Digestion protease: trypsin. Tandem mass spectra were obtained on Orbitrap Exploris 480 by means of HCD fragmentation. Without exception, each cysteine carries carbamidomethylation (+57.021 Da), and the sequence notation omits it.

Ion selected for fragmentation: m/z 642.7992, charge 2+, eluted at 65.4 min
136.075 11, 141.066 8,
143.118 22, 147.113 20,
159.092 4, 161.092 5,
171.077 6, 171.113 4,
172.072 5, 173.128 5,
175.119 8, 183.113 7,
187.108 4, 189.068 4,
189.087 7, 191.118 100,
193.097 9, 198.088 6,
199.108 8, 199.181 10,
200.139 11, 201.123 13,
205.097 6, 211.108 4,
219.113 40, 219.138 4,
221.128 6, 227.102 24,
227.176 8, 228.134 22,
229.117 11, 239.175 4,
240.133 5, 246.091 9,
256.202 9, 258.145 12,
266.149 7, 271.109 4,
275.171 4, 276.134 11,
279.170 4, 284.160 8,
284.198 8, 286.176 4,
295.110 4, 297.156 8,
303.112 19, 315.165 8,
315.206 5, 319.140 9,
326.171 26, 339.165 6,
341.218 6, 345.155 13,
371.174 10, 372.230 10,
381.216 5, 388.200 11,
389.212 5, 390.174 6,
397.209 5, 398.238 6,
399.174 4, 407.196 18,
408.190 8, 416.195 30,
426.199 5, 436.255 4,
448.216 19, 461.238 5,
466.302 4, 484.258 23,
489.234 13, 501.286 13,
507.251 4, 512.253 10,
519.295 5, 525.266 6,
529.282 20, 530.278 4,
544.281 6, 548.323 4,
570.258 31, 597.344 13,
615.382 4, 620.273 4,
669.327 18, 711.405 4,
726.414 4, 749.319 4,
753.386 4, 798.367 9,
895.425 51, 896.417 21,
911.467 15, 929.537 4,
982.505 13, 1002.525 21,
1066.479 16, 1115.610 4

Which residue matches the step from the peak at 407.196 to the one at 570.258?
Observed 163.062, residue mass 163.063, matched to tyrosine (Y).

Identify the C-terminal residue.
It is lysine (K).

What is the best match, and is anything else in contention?
  AFGNPEVYMEK (firm)

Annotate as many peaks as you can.
136.08: Y immonium | 147.11: y1 | 191.12: a2 | 219.11: b2 | 258.15: y2-H2O | 276.13: b3 | 319.14: internal FGN | 326.17: internal PEV | 390.17: b4 | 407.20: y3 | 416.20: internal FGNP | 448.22: y7^2 | 489.23: internal PEVY | 570.26: y4 | 620.27: internal PEVYM | 669.33: y5 | 749.32: internal PEVYME | 798.37: y6 | 895.43: y7 | 1066.48: y9

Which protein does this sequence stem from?
Biotin carboxylase (accC, Q1LIT9), residues 214 to 224.

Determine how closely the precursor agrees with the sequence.
From the calculated m/z, 642.8001, an error of -1.4 ppm follows.

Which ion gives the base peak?
The identity of the m/z 191.118 peak is a2: the first 2 residues (AF), charge 1+, minus CO.